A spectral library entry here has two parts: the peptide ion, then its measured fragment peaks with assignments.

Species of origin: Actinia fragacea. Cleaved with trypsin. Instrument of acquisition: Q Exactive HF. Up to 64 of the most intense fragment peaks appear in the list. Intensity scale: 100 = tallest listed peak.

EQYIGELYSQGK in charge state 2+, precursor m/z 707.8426
100.96 9
101.07 19 Imm-Q
110.07 14
119.05 17
129.07 33
129.10 56 y1-H2O
136.08 93 Imm-Y
137.54 9
138.16 12
147.08 22
147.11 21 y1
157.13 9
158.09 14 internal QG-CO
171.08 24
171.15 21
173.06 9
186.09 16 internal QG
199.14 12
204.13 20 y2
227.10 29
240.10 46 b2-H2O
241.08 15 b2-NH3
249.16 15
258.11 67 b2
265.12 17
284.12 12
314.15 13
316.15 14
375.17 24
392.21 9
401.83 9
403.16 53 b3-H2O
419.22 57 y4
421.17 19 b3
512.23 27
575.31 14
582.28 30 y5
594.28 17
601.36 11
615.80 55
695.37 24 y6
719.36 72
834.39 31
839.44 12
881.43 100 y8
966.44 12
994.51 30 y9
1004.49 30
1093.60 10
1113.50 14
1157.57 41 y10
1215.56 15
1230.59 17
Confidence in the match: fairly confident

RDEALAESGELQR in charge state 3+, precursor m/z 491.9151
101.07 31 Imm-Q
102.06 75 Imm-E
104.05 35
110.07 66
120.08 82
129.10 82
130.05 21
130.09 22
133.04 31
133.06 26
136.08 100
147.08 23
147.11 47
148.06 54
160.08 24
169.06 23
169.13 25
173.13 37
175.12 66 y1
185.16 51
186.09 74
201.09 19
201.12 28
205.10 22
213.09 27
215.14 59
219.15 29
230.11 74
231.10 26
240.13 28
243.13 46
249.11 57
249.16 38
303.18 23 y2
338.18 31
416.26 41 y3
449.23 24
472.21 70 b4
473.28 30
488.25 30
500.26 22
557.30 24 a5
558.30 35
559.28 25
567.24 25
569.30 25
585.30 92 b5
600.28 25
602.32 50 y5
628.34 25 a6
629.30 31
656.34 65 b6
657.36 19
689.36 87 y6
698.34 35
742.38 71
756.29 23
760.39 32
772.39 92
785.37 27 b7
797.41 25
818.40 30 y7
870.34 21
871.42 35 y8-H2O
Confidence in the match: confident